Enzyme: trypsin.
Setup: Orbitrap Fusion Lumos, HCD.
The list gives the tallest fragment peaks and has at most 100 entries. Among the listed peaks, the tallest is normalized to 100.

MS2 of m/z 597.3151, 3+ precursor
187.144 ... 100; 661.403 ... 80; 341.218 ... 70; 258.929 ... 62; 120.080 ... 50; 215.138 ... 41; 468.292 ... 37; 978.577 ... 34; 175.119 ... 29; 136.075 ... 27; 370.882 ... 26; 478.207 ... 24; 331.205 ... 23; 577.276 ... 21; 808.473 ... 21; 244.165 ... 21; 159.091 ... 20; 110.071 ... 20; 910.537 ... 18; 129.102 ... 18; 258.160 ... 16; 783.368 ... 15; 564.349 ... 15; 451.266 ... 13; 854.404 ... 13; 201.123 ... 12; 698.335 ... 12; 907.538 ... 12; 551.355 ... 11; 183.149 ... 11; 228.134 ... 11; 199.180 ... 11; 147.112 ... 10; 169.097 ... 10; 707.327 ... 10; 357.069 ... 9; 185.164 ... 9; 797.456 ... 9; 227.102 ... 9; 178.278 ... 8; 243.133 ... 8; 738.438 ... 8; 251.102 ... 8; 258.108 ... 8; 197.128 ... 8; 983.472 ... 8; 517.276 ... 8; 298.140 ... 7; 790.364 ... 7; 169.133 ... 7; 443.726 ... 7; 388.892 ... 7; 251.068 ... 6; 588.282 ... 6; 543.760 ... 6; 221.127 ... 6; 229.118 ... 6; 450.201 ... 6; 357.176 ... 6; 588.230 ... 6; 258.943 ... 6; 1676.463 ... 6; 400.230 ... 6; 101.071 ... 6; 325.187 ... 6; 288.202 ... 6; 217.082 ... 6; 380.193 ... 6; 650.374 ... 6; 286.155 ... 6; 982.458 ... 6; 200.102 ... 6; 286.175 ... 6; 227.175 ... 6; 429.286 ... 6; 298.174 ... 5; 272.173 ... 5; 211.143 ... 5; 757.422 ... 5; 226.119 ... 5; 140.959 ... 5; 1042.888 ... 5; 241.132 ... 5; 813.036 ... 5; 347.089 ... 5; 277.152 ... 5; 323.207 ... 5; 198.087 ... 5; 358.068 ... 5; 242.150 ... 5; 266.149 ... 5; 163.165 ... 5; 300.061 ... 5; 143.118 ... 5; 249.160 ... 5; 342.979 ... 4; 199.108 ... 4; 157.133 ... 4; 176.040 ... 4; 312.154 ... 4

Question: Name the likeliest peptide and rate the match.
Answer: KQYSEFAQFPIYLR
Estimated probability: 0.99

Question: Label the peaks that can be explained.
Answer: {"y1": 175.119, "y2": 288.202, "y3": 451.266, "y4": 564.349, "y5": 661.403, "y5 2+": 331.205, "y6": 808.473, "b6": 783.368, "b7": 854.404, "b8": 982.458, "b2-H2O 2+": 120.080, "imm Q": 101.071, "imm Y": 136.075}

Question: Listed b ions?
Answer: b6, b7 and b8.

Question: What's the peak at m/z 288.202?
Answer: You are looking at y2 at m/z 288.202, which corresponds to the last 2 residues (LR), charge 1+.

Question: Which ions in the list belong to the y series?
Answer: y1, y2, y3, y4, y5 and y6.

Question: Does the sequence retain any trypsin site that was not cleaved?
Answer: Missed cleavages: 1; C-terminal to K1.